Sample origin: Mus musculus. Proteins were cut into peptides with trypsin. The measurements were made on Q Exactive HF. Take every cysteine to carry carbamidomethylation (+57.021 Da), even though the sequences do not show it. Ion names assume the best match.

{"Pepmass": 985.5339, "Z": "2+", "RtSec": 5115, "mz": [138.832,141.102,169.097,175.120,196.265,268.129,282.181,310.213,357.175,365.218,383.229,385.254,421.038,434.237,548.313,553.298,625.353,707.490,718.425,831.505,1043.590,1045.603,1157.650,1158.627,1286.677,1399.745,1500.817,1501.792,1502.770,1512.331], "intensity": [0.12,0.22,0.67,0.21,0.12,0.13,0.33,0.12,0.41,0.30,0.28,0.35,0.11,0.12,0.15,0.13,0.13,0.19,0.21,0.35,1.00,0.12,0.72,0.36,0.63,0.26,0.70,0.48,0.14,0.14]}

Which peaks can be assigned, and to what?
ion	m/z
y8	1043.590
y9	1157.650
y12	1500.817
PA internal	169.097
y10	1286.677
b4	357.175
y3	385.254
y6	831.505
PAI internal	282.181
TPAI internal	383.229
y11	1399.745
PA-CO internal	141.102
y1	175.120
y5	718.425
y4	548.313
b3-H2O	268.129
b6-H2O	553.298
PAITLE internal	625.353

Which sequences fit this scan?
STPAITLENPDIK(ac)YPLR (prob. 0.99)

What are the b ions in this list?
b4.

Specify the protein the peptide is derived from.
NADH-cytochrome b5 reductase 3 (Cyb5r3, Q9DCN2), residues 30 to 46.

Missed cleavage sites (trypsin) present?
None were missed.

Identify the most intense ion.
Peak at m/z 1043.590, assigned y8: the last 8 residues (PDIKYPLR), charge 1+.